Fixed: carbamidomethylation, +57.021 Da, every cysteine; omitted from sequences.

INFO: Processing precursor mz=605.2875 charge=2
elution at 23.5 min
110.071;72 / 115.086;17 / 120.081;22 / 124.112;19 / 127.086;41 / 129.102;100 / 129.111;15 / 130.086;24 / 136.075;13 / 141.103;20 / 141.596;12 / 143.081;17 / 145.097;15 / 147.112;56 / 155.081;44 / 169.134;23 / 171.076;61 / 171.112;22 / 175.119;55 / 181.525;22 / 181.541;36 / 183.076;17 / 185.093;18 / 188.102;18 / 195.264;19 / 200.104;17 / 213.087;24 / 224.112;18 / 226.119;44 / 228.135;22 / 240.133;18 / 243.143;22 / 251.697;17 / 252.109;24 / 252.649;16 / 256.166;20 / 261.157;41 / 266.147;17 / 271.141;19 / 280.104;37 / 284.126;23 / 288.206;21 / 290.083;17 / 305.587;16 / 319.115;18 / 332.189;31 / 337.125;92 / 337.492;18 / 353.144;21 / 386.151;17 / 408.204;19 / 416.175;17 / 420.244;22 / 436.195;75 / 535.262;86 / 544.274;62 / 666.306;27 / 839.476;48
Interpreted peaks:
* 147.112 = y1
* 261.157 = y2
* 332.189 = y3
* 544.274 = y5
* 280.104 = b2
* 337.125 = b3
* 436.195 = b4
* 535.262 = b5
* 666.306 = b6
* 129.102 = y1-18
* 130.086 = y1-17
* 243.143 = y2-18
* 319.115 = b3-18
* 252.109 = a2
* 256.166 = internal GVV
* 284.126 = internal PDA
* 110.071 = imm(H)
Peptide: (fo)-NHGVVMPDANK (likely)
Observed mass: 1208.560 Da

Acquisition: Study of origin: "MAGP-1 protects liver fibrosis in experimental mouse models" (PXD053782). The biological material was derived from Mus musculus. Conditions of this sample: material: liver extracellular matrix scaffold; genotype: wild type (Mfap2+/+ littermate); treatment: carbon tetrachloride (CCl4) injection; time: 8 weeks of CCl4; extract: decellularized insoluble matrix, in-solution digest. Digest: trypsin. Fragmentation by HCD; spectra measured on LTQ Orbitrap Elite.